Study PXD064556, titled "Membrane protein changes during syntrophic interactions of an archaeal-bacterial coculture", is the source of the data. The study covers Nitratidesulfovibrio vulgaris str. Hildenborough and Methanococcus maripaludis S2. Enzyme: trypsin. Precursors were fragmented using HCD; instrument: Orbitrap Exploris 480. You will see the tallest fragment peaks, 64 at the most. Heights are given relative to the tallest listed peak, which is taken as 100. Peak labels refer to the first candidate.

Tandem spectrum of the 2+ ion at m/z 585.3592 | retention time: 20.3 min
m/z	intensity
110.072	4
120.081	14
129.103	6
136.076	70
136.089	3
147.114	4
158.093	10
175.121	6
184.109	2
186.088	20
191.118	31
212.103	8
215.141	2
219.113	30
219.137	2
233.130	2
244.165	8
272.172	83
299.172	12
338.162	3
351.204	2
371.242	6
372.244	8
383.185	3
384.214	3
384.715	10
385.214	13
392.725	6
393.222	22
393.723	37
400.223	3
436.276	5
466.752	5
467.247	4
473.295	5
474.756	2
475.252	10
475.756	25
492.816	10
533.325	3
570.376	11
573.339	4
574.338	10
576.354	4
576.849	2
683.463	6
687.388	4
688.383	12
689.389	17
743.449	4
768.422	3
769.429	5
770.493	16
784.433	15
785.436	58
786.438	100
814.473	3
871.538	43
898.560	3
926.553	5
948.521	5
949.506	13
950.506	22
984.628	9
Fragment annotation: [(147.11, "y_1"), (244.17, "y_2"), (570.38, "y_5"), (683.46, "y_6"), (770.49, "y_7"), (871.54, "y_8"), (436.28, "y_8++"), (984.63, "y_9"), (492.82, "y_9++"), (186.09, "b_2"), (299.17, "b_3"), (400.22, "b_4"), (926.55, "b_9"), (129.10, "y_1-H2O"), (158.09, "a_2"), (576.35, "p-H2O++"), (576.85, "p-NH3++")]
Leading candidate: NAITSIGRIPK
Probability correct: 0.99
Alternatives: none
Modifications: none; Molecular formula: C51H92N16O15; Error: +9.4 ppm; Matched intensity: 20%; Cleavages seen: 7 of 10; Taxon: Methanococcus maripaludis; Measured neutral mass: 1168.704 Da